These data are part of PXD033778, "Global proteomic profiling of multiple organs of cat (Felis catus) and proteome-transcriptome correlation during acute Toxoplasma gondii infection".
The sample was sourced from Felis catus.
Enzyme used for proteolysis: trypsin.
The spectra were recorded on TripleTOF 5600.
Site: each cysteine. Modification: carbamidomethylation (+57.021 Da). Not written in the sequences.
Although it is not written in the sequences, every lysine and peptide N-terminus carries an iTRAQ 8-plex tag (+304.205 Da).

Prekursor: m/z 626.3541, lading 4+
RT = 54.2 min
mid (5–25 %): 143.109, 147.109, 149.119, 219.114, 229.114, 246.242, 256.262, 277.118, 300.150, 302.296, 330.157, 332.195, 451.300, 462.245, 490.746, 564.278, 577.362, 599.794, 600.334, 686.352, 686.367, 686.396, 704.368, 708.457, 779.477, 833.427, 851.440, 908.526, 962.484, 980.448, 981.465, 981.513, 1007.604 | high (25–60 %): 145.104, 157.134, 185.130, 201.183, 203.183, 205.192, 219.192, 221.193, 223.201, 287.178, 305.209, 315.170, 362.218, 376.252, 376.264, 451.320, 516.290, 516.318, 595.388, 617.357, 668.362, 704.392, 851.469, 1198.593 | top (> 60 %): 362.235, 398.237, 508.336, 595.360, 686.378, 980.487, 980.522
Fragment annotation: 451.320 y1, 508.336 y2, 708.457 y4, 908.526 y6, 1007.604 y7, 362.235 b1, 516.318 b3, 617.357 b4, 704.392 b5, 851.469 b6, 980.487 b7, 1198.593 b9, 577.362 y3-H2O, 686.378 b5-H2O, 962.484 b7-H2O, 332.195 FAL internal
Sequences that fit:
* GPGTSFEFALAIVEALSGK (99%)
Calculated mass: 2501.3991 Da | Mass error: -4.7 ppm | Bond coverage: 12 of 18 | From protein: DJ-1/PfpI domain-containing protein (PARK7, A0ABI7ZWL6) | Species: Felis catus | Order not shown by the fragments: P2-G3, F8-A9, L10-I12, E14-A15, L16-S17